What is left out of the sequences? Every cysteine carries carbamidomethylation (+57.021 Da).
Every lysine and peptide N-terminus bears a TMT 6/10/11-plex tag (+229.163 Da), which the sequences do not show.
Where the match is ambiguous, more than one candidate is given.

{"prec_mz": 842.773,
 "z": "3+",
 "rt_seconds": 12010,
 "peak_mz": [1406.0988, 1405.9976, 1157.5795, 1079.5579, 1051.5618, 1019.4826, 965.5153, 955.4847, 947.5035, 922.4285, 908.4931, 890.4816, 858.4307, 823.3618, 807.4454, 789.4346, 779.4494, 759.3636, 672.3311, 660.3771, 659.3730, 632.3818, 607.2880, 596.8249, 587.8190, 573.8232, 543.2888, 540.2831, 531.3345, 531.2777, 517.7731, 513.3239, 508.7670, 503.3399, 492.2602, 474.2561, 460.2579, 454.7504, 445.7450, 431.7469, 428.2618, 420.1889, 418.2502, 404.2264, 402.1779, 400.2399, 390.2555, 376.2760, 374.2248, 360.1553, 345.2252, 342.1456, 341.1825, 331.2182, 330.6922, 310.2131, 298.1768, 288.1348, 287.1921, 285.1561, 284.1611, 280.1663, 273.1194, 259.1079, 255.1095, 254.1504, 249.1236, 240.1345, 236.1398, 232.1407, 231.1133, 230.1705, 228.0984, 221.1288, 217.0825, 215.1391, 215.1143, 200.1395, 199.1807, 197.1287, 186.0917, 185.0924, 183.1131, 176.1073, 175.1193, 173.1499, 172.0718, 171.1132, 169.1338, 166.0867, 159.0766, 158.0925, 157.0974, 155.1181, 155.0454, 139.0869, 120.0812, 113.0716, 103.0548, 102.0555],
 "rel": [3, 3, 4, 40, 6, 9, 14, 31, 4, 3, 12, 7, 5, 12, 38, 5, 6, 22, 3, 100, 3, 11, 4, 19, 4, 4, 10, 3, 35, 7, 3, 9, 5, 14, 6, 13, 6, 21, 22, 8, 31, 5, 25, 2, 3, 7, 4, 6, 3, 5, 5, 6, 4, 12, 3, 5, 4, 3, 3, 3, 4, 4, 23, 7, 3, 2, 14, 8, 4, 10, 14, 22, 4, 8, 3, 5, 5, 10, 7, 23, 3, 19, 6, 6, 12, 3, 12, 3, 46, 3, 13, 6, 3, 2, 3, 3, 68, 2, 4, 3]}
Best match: TSIEFTGNILTTPVSEDM[+15.9949]LGR (99%)
Molecular formula: C106[13C]4H181N26[15N]O38S
Theoretical neutral mass: 2525.2886 Da
Explained intensity: 76%
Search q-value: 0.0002
From protein: Vacuolar proton pump subunit B (ATPVB, R1ESF0)
Organism: Emiliania huxleyi
Assigned peaks: imm E = 102.0555; imm F = 120.0812; y1-NH3 = 158.0925; internal TG = 159.0766; internal PV-CO = 169.1338; internal LG = 171.1132; internal GN = 172.0718; y1 = 175.1193; internal PV = 197.1287; y2-NH3 = 215.1143; internal LT = 215.1391; internal SE = 217.0825; internal FT-CO = 221.1288; tag ion = 230.1705; internal FT-H2O = 231.1133; y2 = 232.1407; internal FT = 249.1236; internal TGN-H2O = 255.1095; internal TGN = 273.1194; internal TPV-H2O = 280.1663; internal PVS = 284.1611; internal GNI = 285.1561; internal TPV = 298.1768; b1 = 331.2182; y3 = 345.2252; y6-NH3++ = 360.1553; a2 = 390.2555; b2-H2O = 400.2399; b2 = 418.2502; internal FTGN = 420.1889; y4-CH4SO = 428.2618; y4 = 492.2602; a3 = 503.3399; b3-H2O = 513.3239; b3 = 531.3345; y5-CH4SO = 543.2888; y5 = 607.2880; a4 = 632.3818; b4 = 660.3771; y6-CH4SO = 672.3311; y7-CH4SO = 759.3636; a5 = 779.4494; b5-H2O = 789.4346; b5 = 807.4454; y7 = 823.3618; y8-CH4SO = 858.4307; b6-H2O = 890.4816; b6 = 908.4931; y8 = 922.4285; b7-H2O = 947.5035; y9-CH4SO = 955.4847; b7 = 965.5153; y9 = 1019.4826; a8 = 1051.5618; b8 = 1079.5579; y11-CH4SO = 1157.5795

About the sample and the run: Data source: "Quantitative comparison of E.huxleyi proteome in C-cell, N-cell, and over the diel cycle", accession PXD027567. Sample from Emiliania huxleyi. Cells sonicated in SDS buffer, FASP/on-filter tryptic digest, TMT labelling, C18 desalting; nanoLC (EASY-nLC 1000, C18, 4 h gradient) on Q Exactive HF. Enzyme: trypsin. Setup: Q Exactive HF, HCD.